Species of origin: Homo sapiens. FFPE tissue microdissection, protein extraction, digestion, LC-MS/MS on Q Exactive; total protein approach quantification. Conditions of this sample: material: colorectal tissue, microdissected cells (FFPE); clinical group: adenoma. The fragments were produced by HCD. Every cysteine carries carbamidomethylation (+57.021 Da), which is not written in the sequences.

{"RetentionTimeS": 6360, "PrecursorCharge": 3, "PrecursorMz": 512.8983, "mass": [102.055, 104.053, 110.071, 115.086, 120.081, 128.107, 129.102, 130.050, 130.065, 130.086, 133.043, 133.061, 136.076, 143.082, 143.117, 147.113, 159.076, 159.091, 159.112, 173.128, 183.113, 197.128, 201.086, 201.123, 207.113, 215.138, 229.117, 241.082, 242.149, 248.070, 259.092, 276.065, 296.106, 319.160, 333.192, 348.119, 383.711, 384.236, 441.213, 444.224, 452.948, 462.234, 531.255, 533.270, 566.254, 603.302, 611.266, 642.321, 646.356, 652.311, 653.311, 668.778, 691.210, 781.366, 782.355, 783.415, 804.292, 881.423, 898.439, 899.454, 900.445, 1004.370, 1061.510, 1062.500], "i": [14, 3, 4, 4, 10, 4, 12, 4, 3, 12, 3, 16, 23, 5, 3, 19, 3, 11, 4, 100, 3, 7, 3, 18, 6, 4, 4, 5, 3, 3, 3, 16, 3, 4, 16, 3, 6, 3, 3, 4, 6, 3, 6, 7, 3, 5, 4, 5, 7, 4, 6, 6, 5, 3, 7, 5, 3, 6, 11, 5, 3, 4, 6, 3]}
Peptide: SLDCYN(deam)HLAEWK (confident, 99%)
PTMs: deamidation on N6 | Chemical formula: C68H97N17O22S | Precursor error: +1.0 ppm | Intensity explained: 66% | Taxon: Homo sapiens | Precursor neutral mass: 1535.673 Da | Stretches of unproven order: S1-L2
Interpreted peaks:
147.113  y(1)
333.192  y(2)
462.234  y(3)
533.270  y(4)
646.356  y(5)
783.415  y(6)
898.439  y(7)
1061.510  y(8)
531.255  y(8)^2
611.266  y(9)^2
668.778  y(10)^2
201.123  b(2)
129.102  y(1)-H2O
130.086  y(1)-NH3
444.224  y(3)-H2O
881.423  y(7)-NH3
441.213  y(7)-NH3^2
183.113  b(2)-H2O
173.128  a(2)
201.086  internal AE
229.117  internal LD
248.070  internal DC-CO
276.065  internal DC
102.055  imm E
110.071  imm H
133.043  imm C(cam)
136.076  imm Y
159.091  imm W